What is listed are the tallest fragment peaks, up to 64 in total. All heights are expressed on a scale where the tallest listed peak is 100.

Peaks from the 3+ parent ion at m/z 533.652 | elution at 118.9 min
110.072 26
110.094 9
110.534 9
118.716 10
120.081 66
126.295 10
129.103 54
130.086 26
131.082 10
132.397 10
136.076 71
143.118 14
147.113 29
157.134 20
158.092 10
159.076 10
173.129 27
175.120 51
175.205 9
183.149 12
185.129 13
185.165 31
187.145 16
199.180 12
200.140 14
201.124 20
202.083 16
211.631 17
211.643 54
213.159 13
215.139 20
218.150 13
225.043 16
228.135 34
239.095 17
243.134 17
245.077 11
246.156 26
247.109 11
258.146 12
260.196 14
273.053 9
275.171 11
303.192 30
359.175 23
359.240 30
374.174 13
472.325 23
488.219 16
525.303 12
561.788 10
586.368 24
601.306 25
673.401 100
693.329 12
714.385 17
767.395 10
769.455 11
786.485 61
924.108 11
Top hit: LNMLEIVISNLIAR
Confidence: confident
PTMs: none
Elemental formula: C71H127N19O20S
Theoretical neutral mass: 1597.9225 Da
Matched intensity: 36%
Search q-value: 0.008
Order not shown by the fragments: L1-N2, L4-E5
Assigned peaks: 175.120 = y1, 246.156 = y2, 359.240 = y3, 472.325 = y4, 586.368 = y5, 673.401 = y6, 786.485 = y7, 228.135 = b2, 359.175 = b3, 601.306 = b5, 714.385 = b6, 158.092 = y1-NH3, 769.455 = y7-NH3, 200.140 = a2, 374.174 = int(MLE), 488.219 = int(NMLE)

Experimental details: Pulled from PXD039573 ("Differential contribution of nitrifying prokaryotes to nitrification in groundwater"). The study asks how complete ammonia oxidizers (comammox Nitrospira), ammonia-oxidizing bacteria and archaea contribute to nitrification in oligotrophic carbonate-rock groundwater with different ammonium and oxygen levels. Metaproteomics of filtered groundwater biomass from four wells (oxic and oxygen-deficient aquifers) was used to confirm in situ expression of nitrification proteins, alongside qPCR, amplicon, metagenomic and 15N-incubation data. Groundwater filtered on 0.2 µm filters; phenol-chloroform protein extraction, SDS-PAGE, in-gel trypsin digestion; nanoLC-MS/MS on Q Exactive HF with TriVersa NanoMate chip coupling; search against metagenome-assembled genome proteins. The sample: material: groundwater filter biomass (0.2 µm); setting: karstic carbonate rock aquifer groundwater; extract: phenol-chloroform protein extract, in-gel tryptic digest. Protein digestion was performed with trypsin. Instrument: Q Exactive HF, HCD.